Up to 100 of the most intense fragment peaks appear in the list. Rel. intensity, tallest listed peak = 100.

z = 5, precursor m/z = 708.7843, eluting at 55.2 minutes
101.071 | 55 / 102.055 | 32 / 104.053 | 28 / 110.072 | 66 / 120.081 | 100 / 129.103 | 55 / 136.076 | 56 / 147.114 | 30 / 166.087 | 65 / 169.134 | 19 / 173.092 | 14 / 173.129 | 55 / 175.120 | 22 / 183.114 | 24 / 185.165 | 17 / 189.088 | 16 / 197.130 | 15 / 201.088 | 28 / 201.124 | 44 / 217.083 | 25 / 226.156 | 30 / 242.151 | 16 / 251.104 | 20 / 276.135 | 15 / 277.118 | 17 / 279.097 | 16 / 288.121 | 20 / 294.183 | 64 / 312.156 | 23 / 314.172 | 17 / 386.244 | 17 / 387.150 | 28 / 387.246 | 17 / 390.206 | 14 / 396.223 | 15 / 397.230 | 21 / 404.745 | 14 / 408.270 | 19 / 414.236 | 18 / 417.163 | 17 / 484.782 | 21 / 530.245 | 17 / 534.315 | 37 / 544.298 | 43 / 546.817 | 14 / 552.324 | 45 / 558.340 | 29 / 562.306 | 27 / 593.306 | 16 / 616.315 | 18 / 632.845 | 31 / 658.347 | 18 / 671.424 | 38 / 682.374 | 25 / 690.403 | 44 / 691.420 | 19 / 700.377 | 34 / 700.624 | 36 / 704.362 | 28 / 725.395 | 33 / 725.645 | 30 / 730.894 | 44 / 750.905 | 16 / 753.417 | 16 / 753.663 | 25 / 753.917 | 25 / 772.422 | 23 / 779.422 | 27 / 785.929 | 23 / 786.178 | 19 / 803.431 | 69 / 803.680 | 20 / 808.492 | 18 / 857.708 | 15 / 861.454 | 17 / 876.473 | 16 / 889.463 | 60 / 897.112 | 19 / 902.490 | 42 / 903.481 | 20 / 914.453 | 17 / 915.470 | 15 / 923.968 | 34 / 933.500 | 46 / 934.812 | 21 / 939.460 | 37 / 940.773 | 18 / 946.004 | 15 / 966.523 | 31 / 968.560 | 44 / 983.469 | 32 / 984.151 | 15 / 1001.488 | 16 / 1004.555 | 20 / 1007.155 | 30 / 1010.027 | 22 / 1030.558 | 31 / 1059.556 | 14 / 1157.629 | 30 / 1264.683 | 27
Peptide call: LSEAELVGDSPKPVVGAIGYGHVGDGNLHLNVAVR (confidence 99%)
Calculated monoisotopic mass: 3538.8532 Da
Bond coverage: 20 of 34
Protein match: D-2-hydroxyglutarate--pyruvate transhydrogenase DLD2 (DLD2, P46681)
Protein positions: 426-460
Organism: Saccharomyces cerevisiae
Ions assigned: 102.06 [imm. E]; 110.07 [imm. H]; 136.08 [imm. Y]; 173.13 [a2]; 175.12 [y1]; 183.11 [b2-H2O]; 201.12 [b2]; 242.15 [GAI internal]; 288.12 [SEA internal]; 312.16 [b3-H2O]; 314.17 [AEL internal]; 404.75 [y7(2+)]; 417.16 [SEAE internal]; 530.25 [b5]; 546.82 [y10(2+)]; 558.34 [y5]; 593.31 [y17(3+)]; 632.85 [y12(2+)]; 671.42 [y6]; 682.37 [y13(2+)]; 750.91 [y14(2+)]; 779.42 [y15(2+)]; 808.49 [y7]; 889.46 [y17(2+)]; 914.45 [b9]; 933.50 [y28(3+)]; 946.00 [y18(2+)]; 966.52 [y29(3+)]; 983.47 [b10-H2O]; 1001.49 [b10]; 1010.03 [y20(2+)]; 1059.56 [y21(2+)]; 1157.63 [y23(2+)]; 1264.68 [y12]

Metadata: The sample was taken from Saccharomyces cerevisiae. Recorded for this sample: material: mitochondria; genotype: wild type; method: Orbitrap Exploris 480, DDA positive mode. Proteolytic enzyme: trypsin. Method used for fragmentation: HCD.